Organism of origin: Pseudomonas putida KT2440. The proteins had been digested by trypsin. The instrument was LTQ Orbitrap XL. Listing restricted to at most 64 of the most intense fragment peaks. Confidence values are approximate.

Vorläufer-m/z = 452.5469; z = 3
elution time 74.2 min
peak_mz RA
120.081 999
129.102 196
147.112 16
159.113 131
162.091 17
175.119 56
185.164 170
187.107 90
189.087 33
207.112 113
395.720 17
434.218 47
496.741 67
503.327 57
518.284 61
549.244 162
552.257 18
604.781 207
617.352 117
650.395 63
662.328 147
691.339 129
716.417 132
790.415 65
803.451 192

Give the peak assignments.
120.081 is imm F | 604.781 is y10^2 | 549.244 is y4 | 662.328 is y5 | 207.112 is a2 | 496.741 is y8^2 | 790.415 is y6 | 175.119 is y1 | 434.218 is y3 | 552.257 is y9-H2O^2 | 395.720 is y6^2

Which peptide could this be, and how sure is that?
* FSESDKIDQMR - 0.99
Probable second peptide in the scan: VSVVLEEK, charge 2, m/z 451.76; its peaks: 147.112 is y1 | 187.107 is b2 | 518.284 is y4 | 617.352 is y5 | 716.417 is y6 | 803.451 is y7